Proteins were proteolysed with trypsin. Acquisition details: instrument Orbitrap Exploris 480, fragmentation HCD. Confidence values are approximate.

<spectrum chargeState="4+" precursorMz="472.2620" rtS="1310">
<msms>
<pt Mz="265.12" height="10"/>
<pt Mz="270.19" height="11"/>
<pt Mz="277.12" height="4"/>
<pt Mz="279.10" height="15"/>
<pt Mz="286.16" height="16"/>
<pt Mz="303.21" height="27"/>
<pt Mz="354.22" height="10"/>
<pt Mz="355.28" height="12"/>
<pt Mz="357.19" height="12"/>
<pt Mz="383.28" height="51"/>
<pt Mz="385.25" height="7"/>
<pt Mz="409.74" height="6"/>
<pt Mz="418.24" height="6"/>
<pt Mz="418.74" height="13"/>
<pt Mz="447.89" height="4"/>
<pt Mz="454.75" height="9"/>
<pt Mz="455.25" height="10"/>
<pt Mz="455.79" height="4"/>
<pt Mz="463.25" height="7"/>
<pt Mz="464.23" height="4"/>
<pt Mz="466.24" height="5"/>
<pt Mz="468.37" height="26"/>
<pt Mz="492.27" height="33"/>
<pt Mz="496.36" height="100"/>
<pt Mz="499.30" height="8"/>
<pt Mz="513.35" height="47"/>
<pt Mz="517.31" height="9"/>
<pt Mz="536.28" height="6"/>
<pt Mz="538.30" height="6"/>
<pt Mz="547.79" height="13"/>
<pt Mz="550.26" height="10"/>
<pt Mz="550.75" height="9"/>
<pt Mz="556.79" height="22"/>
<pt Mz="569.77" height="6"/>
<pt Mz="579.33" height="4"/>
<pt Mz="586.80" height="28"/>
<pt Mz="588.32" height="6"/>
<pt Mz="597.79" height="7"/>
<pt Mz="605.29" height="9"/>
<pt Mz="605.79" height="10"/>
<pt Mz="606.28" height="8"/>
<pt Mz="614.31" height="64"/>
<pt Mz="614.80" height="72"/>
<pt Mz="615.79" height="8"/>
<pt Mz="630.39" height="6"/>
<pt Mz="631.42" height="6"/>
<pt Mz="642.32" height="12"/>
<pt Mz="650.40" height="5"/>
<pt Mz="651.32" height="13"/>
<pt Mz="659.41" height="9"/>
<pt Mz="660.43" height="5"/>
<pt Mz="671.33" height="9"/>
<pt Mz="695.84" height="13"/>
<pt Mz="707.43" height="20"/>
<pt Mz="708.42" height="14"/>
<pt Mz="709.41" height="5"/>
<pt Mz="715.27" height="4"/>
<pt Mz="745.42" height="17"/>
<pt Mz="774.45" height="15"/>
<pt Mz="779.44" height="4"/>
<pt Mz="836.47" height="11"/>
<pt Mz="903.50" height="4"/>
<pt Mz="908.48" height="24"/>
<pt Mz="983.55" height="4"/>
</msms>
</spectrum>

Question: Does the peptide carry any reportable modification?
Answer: Modifications to report: none.

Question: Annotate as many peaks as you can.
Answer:
- 303.21: y2
- 513.35: y4
- 707.43: y6
- 354.22: y6(2+)
- 836.47: y7
- 418.74: y7(2+)
- 983.55: y8
- 492.27: y8(2+)
- 556.79: y9(2+)
- 614.31: y10(2+)
- 695.84: y11(2+)
- 464.23: y11(3+)
- 270.19: b2
- 383.28: b3
- 496.36: b4
- 774.45: b6
- 903.50: b7
- 409.74: y7-H2O(2+)
- 547.79: y9-H2O(2+)
- 605.79: y10-NH3(2+)
- 355.28: a3
- 468.37: a4
- 277.12: EF internal
- 279.10: YD internal
- 614.80: y10(2+) M+1

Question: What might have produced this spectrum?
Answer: RILLYDEFEGHPLRK (prob. 99%)

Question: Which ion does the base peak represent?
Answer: Peak at m/z 496.36, assigned b4: the first 4 residues (RILL), charge 1+.

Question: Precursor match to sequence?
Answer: The calculated m/z equals 472.2625; accordingly, the error equals -1.1 ppm.